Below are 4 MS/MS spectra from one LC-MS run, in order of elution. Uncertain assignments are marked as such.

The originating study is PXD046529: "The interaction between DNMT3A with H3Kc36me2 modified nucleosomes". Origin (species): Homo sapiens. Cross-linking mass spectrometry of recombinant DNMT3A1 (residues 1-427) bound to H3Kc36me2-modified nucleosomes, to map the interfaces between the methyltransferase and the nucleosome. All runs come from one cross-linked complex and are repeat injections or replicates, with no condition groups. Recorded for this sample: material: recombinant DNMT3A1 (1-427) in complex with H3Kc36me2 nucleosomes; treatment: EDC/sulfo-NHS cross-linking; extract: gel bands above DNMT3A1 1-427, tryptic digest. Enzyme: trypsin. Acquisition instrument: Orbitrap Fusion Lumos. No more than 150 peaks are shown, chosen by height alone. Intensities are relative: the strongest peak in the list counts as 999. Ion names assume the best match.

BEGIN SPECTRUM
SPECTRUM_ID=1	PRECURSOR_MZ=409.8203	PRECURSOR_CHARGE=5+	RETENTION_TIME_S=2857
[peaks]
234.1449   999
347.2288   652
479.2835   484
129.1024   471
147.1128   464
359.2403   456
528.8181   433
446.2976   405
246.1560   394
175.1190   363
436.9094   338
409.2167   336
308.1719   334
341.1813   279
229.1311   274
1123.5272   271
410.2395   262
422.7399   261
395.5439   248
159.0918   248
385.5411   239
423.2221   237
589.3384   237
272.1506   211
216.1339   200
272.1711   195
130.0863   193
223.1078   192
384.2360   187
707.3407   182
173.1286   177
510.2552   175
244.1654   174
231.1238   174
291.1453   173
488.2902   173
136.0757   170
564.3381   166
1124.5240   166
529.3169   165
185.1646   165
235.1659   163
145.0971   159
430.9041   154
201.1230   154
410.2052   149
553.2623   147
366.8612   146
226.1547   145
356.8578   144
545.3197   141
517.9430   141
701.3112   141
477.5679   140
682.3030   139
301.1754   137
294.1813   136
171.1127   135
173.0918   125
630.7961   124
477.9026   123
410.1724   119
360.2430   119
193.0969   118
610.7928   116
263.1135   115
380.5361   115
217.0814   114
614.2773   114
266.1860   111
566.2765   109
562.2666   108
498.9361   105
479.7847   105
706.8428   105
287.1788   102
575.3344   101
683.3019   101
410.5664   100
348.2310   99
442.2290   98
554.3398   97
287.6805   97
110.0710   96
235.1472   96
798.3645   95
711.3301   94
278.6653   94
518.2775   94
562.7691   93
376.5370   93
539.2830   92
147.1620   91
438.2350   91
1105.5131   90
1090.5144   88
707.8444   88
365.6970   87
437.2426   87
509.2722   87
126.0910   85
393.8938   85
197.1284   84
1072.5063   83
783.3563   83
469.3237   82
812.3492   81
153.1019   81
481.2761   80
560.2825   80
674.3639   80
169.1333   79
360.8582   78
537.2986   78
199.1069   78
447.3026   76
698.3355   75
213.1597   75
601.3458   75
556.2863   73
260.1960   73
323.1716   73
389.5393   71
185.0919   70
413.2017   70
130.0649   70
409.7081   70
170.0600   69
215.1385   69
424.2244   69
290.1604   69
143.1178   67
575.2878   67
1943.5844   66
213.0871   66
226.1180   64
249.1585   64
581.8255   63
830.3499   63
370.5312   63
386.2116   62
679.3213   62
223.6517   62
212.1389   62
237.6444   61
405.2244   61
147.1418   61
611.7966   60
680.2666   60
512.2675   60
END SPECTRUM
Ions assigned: y1+ +K (147.1128), y2+ +S (234.1449), y3+ +I (347.2288), y4+ +V (446.2976), y4++ (223.6517), b1+ +(ac)-K (171.1127), b2+ +H (308.1719), b3+ +P (405.2244), b5+ +PV (601.3458), b5++ (301.1754), b5+++ (201.1230), b6++ +E (365.6970), b10+ (1090.5144), b13+++ +PKD (477.5679), y1-H2O+ (129.1024), y1-NH3+ (130.0863), y2-H2O+ (216.1339), y4-NH3++ (215.1385), b2-H2O+ (290.1604), b2-NH3+ (291.1453), b10-H2O+ (1072.5063), b13-H2O++ (706.8428), b13-NH3++ (707.3407), a1+ (143.1178), internal PPV (294.1813), internal PKD (341.1813), internal PVES (413.2017), internal PPVE (423.2221), internal PKDP (438.2350), internal DTPK (442.2290), internal PKDPA (509.2722), internal PPVES (510.2552), immonium H (110.0710), y2+ iso1 (235.1472), y3+ iso1 (348.2310), internal PPVE iso1 (424.2244), y4+ iso1 (447.3026), b13+++ iso1 (477.9026), b13-NH3++ iso1 (707.8444)
First choice: (ac)-KHPPVESGDTPKDPAVISK at M+1 - high, 85%; alternatively K(ac)HPPVESGDTPKDPAVISK at M+1 - very low, 10%
Positional isomers that this scan does not fully resolve.
Modified residues: acetylation on the N-terminus
Intensity explained: 32%
Bond coverage: 11 of 18
Source protein: DNA (cytosine-5)-methyltransferase 3A (DNMT3A, Q9Y6K1)
Residues: 56-74

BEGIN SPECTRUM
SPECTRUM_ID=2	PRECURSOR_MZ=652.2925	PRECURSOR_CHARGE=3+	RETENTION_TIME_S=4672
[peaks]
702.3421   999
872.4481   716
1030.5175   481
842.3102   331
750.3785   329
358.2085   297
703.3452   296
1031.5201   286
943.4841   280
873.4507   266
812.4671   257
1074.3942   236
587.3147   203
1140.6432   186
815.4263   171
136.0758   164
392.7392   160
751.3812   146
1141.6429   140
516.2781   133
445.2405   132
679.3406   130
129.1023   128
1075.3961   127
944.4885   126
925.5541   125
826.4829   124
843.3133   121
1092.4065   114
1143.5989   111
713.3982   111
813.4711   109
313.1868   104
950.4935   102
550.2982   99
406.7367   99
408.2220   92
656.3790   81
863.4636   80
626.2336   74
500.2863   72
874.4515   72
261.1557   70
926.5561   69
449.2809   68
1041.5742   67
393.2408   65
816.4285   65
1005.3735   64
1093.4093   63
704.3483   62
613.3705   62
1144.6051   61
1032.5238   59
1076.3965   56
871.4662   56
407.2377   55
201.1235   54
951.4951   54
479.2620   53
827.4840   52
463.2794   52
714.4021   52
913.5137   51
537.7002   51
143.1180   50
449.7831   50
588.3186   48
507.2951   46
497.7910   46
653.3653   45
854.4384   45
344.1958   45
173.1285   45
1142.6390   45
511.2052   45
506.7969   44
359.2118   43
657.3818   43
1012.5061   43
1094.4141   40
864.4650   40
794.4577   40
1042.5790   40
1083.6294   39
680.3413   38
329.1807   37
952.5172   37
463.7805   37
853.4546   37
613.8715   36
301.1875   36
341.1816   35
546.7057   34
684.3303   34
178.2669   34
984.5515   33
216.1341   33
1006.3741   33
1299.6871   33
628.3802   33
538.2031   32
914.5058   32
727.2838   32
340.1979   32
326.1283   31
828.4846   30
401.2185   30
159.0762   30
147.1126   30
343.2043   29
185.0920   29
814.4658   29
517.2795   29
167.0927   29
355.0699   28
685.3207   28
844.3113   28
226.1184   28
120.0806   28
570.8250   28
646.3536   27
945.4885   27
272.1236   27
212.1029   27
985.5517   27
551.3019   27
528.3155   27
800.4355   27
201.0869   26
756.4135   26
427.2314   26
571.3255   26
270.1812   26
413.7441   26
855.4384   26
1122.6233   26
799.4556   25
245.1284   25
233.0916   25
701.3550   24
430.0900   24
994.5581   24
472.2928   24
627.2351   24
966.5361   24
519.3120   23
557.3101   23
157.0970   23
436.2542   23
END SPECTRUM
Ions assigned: y1+ +K (147.1126), y2+ +N (261.1557), y3+ +F (408.2220), y4+ +A (479.2620), y5+ +A (550.2982), y6+ +E (679.3406), y7+ +A (750.3785), y8+ +I (863.4636), y9+ +S (950.4935), b2+ +(cam)-HM (326.1283), b4+ +NA (511.2052), b5+ +D (626.2336), b6+ +T (727.2838), b7+ +D (842.3102), b8+ +Y (1005.3735), b9+ +S (1092.4065), b9++ (546.7057), y1-H2O+ (129.1023), b9-H2O+ (1074.3942), b9-H2O++ (537.7002), a1+ (167.0927), internal AEA (272.1236), immonium F (120.0806), immonium Y (136.0758), b9-H2O++ iso1 (538.2031), y5+ iso1 (551.3019), b5+ iso1 (627.2351), y6+ iso1 (680.3413), y7+ iso1 (751.3812), b7+ iso1 (843.3133), b7+ iso2 (844.3113), y8+ iso1 (864.4650), y9+ iso1 (951.4951), b8+ iso1 (1006.3741), b9-H2O+ iso1 (1075.3961), b9-H2O+ iso2 (1076.3965), b9+ iso1 (1093.4093), b9+ iso2 (1094.4141)
First choice: (cam)-HMNADTDYSIAEAAFNK - low, 40%; alternatively H(cam)MNADTDYSIAEAAFNK - very low, 20%; alternatively HM(cam)NADTDYSIAEAAFNK - very low, 10%
Positional isomers that this scan does not fully resolve.

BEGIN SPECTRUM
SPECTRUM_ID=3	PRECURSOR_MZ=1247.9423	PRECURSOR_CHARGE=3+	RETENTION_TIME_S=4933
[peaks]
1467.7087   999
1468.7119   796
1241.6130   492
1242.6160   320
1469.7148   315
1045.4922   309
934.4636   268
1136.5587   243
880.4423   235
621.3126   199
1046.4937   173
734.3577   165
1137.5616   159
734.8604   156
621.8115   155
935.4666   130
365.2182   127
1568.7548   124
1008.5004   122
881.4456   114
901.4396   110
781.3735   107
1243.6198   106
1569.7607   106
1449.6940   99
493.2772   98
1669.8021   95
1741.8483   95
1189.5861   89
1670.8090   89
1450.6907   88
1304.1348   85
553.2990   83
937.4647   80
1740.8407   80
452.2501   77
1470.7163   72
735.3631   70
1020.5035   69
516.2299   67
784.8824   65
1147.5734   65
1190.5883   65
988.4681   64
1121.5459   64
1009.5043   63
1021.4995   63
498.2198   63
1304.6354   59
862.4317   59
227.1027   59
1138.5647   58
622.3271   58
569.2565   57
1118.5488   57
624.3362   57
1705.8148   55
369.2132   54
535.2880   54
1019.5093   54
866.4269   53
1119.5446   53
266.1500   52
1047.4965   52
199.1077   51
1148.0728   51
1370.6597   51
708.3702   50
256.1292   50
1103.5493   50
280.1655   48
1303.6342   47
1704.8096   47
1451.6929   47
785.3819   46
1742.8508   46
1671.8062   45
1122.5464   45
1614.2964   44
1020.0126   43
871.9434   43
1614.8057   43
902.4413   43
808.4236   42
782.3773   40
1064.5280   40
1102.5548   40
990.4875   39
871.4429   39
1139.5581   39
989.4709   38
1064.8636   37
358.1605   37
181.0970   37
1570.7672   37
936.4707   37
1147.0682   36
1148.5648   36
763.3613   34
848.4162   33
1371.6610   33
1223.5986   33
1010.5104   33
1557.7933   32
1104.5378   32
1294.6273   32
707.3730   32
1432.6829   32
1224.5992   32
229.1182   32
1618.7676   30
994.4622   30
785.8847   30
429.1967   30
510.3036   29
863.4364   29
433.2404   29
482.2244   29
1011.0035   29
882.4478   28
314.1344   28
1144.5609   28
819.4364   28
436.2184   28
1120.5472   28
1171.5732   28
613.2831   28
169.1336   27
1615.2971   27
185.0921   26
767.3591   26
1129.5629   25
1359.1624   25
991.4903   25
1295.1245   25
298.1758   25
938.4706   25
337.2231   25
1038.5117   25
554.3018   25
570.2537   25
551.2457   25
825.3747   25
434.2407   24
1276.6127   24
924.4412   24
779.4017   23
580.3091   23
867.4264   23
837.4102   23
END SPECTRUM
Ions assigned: none
First choice: no confident match

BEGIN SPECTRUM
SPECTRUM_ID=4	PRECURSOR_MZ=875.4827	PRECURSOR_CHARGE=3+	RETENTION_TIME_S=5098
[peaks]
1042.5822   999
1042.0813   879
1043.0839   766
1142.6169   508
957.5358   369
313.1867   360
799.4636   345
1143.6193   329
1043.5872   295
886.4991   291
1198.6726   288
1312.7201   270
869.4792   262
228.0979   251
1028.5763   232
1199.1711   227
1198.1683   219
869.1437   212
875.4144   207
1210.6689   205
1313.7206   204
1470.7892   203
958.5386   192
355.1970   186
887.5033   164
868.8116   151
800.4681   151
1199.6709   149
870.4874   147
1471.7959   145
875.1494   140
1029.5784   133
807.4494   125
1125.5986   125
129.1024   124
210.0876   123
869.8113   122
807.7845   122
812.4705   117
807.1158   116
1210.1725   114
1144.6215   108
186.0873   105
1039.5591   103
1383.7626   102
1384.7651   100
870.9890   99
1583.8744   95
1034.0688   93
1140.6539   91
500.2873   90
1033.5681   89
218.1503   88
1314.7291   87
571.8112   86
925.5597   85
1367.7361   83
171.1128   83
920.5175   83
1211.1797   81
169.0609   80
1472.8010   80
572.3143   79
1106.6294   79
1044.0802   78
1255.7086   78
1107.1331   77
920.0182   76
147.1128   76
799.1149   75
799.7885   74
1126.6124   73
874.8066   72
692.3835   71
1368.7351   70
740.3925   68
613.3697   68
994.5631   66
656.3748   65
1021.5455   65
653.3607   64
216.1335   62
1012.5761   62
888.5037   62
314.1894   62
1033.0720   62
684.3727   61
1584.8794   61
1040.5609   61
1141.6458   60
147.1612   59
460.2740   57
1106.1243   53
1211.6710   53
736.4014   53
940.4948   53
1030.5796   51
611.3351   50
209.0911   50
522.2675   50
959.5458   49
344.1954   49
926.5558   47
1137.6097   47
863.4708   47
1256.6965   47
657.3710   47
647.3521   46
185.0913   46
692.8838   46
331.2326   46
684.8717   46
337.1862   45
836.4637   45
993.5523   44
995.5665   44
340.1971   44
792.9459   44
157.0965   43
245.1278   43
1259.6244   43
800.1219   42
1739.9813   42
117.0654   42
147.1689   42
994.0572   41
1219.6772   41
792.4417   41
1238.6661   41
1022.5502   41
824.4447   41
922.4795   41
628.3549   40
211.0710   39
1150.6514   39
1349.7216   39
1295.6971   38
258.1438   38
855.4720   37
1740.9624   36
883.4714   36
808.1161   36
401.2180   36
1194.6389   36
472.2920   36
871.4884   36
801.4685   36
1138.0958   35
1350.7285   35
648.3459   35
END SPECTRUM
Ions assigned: y1+ +K (147.1128), y2+ +A (218.1503), y3+ +L (331.2326), y4+ +E (460.2740), y7+ +PNK (799.4636), y8+ +S (886.4991), y9+ +A (957.5358), y10+ +A (1028.5763), y11+ +N (1142.6169), y11++ (571.8112), y12+ +I (1255.7086), y12++ (628.3549), y13+ +G (1312.7201), y14+ +A (1383.7626), y14++ (692.3835), y15+ +S (1470.7892), y16+ +L (1583.8744), y16++ (792.4417), y18+ +GV (1739.9813), y19++ +V (920.0182), y20++ +F (993.5523), y21++ +P (1042.0813), y22++ +K (1106.1243), y24++ +PS (1198.1683), y24+++ (799.1149), b2+ +(ac)-GQ (228.0979), b8+ (883.4714), b9+ +G (940.4948), b10+ +V (1039.5591), b14+ (1367.7361), b14++ (684.3727), b25++ (1238.6661), y1-H2O+ (129.1024), y11-NH3+ (1125.5986), y13-NH3+ (1295.6971), y13-NH3++ (648.3459), y21-H2O++ (1033.0720), y21-NH3++ (1033.5681), y23-H2O++ (1140.6539), b2-H2O+ (210.0876), b2-NH3+ (211.0710), b5-H2O+ (522.2675), b9-H2O+ (922.4795), b10-H2O+ (1021.5455), b12-H2O++ (611.3351), b13-NH3++ (647.3521), b14-H2O+ (1349.7216), b17-H2O++ (824.4447), b23-H2O++ (1137.6097), b23-NH3++ (1138.0958), b24-NH3++ (1194.6389), a8+ (855.4720), p-H2O+++ (868.8116), internal VG (157.0965), internal GI (171.1128), internal PS (185.0913), internal NA (186.0873), internal SK (216.1335), internal PF (245.1278), internal KE (258.1438), internal PSK (313.1867), internal PNK (340.1971), internal PFV (344.1954), internal PFVG (401.2180), internal KPFV (472.2920), internal PFVGV (500.2873), internal PFVGVL (613.3697), internal PNKELA (653.3607), internal PSKPFV (656.3748), internal PSK iso1 (314.1894), y11++ iso1 (572.3143), b14++ iso1 (684.8717), y14++ iso1 (692.8838), y16++ iso1 (792.9459), y7+ iso1 (800.4681), y7+ iso2 (801.4685), p-H2O+++ iso1 (869.1437), p-H2O+++ iso2 (869.4792), p-H2O+++ iso3 (869.8113), y8+ iso1 (887.5033), y8+ iso2 (888.5037), y19++ iso1 (920.5175), y9+ iso1 (958.5386), y9+ iso2 (959.5458), y20++ iso1 (994.0572), y20++ iso2 (994.5631), b10-H2O+ iso1 (1022.5502), y10+ iso1 (1029.5784), y10+ iso2 (1030.5796), y21-NH3++ iso1 (1034.0688), b10+ iso1 (1040.5609), y21++ iso1 (1042.5822), y21++ iso2 (1043.0839), y21++ iso3 (1043.5872), y22++ iso1 (1106.6294), y22++ iso2 (1107.1331), y11+ iso1 (1143.6193), y11+ iso2 (1144.6215), y24++ iso1 (1198.6726), y24++ iso2 (1199.1711), y24++ iso3 (1199.6709), y13+ iso1 (1313.7206), y13+ iso2 (1314.7291), b14-H2O+ iso1 (1350.7285), b14+ iso1 (1368.7351), y14+ iso1 (1384.7651), y15+ iso1 (1471.7959), y15+ iso2 (1472.8010), y16+ iso1 (1584.8794)
First choice: (ac)-GQPSKPFVGVLSAGINAASPNKELAK at M+2 - very high, 99%
Modified residues: acetylation on the N-terminus
Intensity explained: 81%
Bond coverage: 21 of 25
Source protein: Maltose/maltodextrin-binding periplasmic protein (malE, P0AEX9)
Residues: 278-303